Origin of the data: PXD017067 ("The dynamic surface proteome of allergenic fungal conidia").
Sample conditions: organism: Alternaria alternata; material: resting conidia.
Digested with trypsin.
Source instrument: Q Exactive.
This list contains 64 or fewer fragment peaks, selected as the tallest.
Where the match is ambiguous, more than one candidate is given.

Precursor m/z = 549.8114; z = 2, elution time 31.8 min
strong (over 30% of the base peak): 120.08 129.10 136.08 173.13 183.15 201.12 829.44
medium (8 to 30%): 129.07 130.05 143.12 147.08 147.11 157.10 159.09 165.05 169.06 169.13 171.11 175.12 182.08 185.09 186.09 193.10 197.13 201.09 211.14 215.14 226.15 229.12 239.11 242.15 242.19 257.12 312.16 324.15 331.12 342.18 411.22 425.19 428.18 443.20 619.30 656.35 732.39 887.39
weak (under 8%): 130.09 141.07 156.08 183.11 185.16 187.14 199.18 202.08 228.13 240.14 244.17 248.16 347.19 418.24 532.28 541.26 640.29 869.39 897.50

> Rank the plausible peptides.
IGVPLSEVER (prob. 99%)

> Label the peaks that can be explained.
175.12 [y1]; 532.28 [y4]; 619.30 [y5]; 732.39 [y6]; 829.44 [y7]; 171.11 [b2]; 143.12 [a2]; 242.19 [a3]

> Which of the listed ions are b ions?
b2.